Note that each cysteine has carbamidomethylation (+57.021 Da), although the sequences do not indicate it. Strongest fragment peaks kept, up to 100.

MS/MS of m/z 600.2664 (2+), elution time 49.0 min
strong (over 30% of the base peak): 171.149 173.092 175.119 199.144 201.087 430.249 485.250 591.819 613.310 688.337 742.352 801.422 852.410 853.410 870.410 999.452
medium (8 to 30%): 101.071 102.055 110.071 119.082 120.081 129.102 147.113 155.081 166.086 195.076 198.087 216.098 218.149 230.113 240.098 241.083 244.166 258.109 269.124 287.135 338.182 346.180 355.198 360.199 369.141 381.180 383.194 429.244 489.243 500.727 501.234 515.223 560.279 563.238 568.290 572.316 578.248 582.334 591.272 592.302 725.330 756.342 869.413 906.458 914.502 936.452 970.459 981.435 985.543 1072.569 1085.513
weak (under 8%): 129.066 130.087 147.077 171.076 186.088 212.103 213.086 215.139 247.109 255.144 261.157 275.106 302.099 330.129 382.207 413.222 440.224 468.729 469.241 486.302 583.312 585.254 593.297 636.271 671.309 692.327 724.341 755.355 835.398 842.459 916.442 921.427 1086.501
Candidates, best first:
- AEEQEQFYR, 0.90
Formula: C52H74N14O19; Precursor mass error: -6.0 ppm; Matched intensity: 29%; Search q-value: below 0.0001
Matched peaks:
mz,ion
175.12,y1
338.18,y2
485.25,y3
613.31,y4
742.35,y5
870.41,y6
999.45,y7
201.09,b2
330.13,b3
724.34,y5-H2O
725.33,y5-NH3
981.44,y7-H2O
173.09,a2
101.07,immonium Q
102.06,immonium E
120.08,immonium F
Likely co-fragmented peptide: QSAILQAEGQR/2 at m/z 600.82, with b2 216.10, b3 287.14, y3 360.20, y4 489.24, y5 560.28, y6 688.34, y7 801.42, y8 914.50, y9 985.54, y10 1072.57

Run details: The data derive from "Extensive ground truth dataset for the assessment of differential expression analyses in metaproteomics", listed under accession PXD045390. The enzyme used for digestion was trypsin. Fragmentation was carried out by HCD, with Orbitrap Exploris 480 as the instrument.